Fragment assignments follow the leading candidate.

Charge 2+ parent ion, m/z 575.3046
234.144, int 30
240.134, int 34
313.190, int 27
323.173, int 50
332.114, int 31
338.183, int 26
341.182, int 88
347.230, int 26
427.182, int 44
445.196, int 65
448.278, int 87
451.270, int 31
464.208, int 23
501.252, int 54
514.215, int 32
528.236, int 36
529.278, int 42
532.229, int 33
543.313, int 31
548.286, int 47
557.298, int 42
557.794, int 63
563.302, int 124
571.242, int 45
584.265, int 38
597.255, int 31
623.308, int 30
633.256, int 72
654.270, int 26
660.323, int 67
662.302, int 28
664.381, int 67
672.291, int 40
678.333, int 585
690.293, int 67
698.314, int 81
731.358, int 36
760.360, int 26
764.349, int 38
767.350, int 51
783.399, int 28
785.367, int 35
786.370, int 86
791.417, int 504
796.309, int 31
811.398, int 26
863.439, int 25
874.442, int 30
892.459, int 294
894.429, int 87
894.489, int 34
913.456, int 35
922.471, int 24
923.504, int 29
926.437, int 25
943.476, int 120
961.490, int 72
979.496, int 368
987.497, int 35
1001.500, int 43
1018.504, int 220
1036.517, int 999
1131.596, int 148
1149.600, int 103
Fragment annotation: 1036.517 y10, 678.333 y6, 791.417 y7, 979.496 y9, 892.459 y8, 1018.504 y10-H2O, 563.302 y5, 1149.600 p, 341.182 b4-H2O, 448.278 y4, 961.490 y9-H2O, 660.323 y6-H2O, 445.196 internal TIDD, 785.367 b8-H2O, 240.134 b3-H2O, 234.144 y2, 874.442 y8-H2O, 347.230 y3
Candidates:
1. IGSTIDDTISK: 0.99
Modified residues: none; Elemental formula: C48H84N12O20; Calculated monoisotopic mass: 1148.5925 Da; Error: +1.9 ppm; Protein match: Clathrin interactor 1 (CLINT1, Q14677); Taxon: Homo sapiens; Neutral mass: 1148.595 Da; Order not fixed by the main ion series: S10-K11

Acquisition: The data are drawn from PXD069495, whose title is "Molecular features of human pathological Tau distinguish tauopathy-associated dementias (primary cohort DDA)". The specimen is from Homo sapiens. Sample details: material: cerebral cortex; clinical group: Alzheimer disease; extract: sarkosyl-insoluble fraction. The digest was prepared with trypsin. Spectra were acquired on timsTOF Pro.